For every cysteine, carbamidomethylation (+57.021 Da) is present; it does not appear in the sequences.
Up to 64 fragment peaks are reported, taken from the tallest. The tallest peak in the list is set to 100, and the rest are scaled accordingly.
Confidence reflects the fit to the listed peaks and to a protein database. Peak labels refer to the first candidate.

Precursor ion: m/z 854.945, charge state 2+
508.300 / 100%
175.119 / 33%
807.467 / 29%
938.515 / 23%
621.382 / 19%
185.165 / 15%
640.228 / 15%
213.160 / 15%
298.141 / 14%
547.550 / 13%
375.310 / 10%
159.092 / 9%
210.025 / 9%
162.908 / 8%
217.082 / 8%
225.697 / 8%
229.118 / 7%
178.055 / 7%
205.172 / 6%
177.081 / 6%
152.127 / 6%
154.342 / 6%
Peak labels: 175.12 -> y1; 508.30 -> y4; 621.38 -> y5; 807.47 -> y6; 938.52 -> y7; 213.16 -> b2; 185.17 -> a2; 229.12 -> LD internal; 159.09 -> immonium W
Assignment: VLDSIDQMWLPVHR
Est. probability: 90%
Modified residues: none | Calculated mass: 1707.8767 Da | Matched intensity: 68% | Bond coverage: 6 of 13 | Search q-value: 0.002 | Observed mass: 1707.875 Da | Specificity: one end was not made by the enzyme | Order not shown by the fragments: V1-L2, D3-Q7, P11-H13

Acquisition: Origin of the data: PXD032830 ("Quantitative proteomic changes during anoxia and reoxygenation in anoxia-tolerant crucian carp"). The sample: organism: Carassius carassius. Proteolysis: trypsin. Data were collected on Q Exactive.